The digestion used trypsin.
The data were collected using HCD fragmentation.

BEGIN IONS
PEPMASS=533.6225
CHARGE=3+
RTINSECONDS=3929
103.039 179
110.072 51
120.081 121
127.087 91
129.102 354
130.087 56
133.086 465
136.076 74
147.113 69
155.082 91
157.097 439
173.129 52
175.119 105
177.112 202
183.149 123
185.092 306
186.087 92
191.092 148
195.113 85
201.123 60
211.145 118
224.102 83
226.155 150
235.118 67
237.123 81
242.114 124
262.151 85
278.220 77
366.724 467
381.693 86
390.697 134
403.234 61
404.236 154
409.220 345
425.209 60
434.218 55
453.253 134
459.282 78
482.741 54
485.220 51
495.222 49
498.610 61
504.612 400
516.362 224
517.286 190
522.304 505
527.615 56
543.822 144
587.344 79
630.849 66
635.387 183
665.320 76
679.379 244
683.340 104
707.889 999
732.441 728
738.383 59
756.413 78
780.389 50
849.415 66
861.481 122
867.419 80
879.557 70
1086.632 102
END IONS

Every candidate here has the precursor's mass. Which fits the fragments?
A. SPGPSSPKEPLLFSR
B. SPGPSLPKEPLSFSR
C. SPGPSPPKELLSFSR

The answer is A.

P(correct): 99%
Assigned peaks: y1 +R = 175.119, y2 +S = 262.151, y3 +F = 409.220, y4 +L = 522.304, y5 +L = 635.387, y6 +P = 732.441, y6^2+ = 366.724, y7 +E = 861.481, y9 +PK = 1086.632, y9^2+ = 543.822, y11^2+ +SS = 630.849, y12^2+ +P = 679.379, y12^3+ = 453.253, y13^2+ +G = 707.889, y14^2+ +P = 756.413, y14^3+ = 504.612, b2 +SP = 185.092, b3 +G = 242.114, b8 = 738.383, b9 +E = 867.419, b9^2+ = 434.218, b10^2+ +P = 482.741, b3-18 = 224.102, b6-18 = 495.222, b9-18 = 849.415, b9-18^2+ = 425.209, a2 = 157.097, precursor-18^3+ = 527.615, internal PG-28 = 127.087, internal PG = 155.082, internal PL-28 = 183.149, internal PL = 211.145, internal PK = 226.155, immonium F = 120.081